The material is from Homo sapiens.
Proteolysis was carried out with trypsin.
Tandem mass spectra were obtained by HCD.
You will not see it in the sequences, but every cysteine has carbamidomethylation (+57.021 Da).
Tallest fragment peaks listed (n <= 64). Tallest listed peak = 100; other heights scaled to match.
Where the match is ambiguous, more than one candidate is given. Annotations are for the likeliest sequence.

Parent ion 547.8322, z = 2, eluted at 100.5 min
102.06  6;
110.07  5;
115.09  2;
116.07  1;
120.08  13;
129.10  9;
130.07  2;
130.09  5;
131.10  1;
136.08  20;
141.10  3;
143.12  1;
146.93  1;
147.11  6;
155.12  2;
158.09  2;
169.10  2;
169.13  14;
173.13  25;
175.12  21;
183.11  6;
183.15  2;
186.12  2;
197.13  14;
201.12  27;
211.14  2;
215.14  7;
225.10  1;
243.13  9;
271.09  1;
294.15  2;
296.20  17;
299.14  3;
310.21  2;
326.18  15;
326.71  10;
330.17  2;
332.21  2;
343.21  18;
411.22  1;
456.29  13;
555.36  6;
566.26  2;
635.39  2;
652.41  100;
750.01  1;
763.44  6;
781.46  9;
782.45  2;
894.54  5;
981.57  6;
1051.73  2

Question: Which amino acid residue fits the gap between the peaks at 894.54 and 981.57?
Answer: With a residue mass of 87.03, serine (S) matches the gap of 87.03.

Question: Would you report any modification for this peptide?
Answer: No.

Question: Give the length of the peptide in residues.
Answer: 10 amino acid residues.

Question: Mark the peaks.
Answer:
ion	m/z
y6+	652.41
b2+	201.12
a2+	173.13
y1+	175.12
y3+	343.21
b3-H2O+	296.20
y3-NH3+	326.18
int. PV	197.13
int. PV-CO	169.13
y4+	456.29
y6++	326.71
int. LE	243.13
y7+	781.46
int. LE-CO	215.14
immonium E	102.06
y7-H2O+	763.44
b2-H2O+	183.11
y5+	555.36
y9+	981.57
y8+	894.54
int. PA-CO	141.10
int. PVL	310.21
int. PA	169.10
int. SLE	330.17
y6-NH3+	635.39
int. LP-CO	183.15
y1-NH3+	158.09
int. LP	211.14

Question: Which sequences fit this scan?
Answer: LSLEPVLPAR
Confidence: confident

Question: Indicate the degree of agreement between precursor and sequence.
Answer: Calculation gives m/z 547.8320, hence an error of +0.3 ppm.

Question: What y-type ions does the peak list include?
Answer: y1, y3, y4, y5, y6, y7, y8 and y9.

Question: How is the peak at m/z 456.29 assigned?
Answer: Ion: y4+. m/z: 456.29. Corresponds to the last 4 residues (LPAR), charge 1+.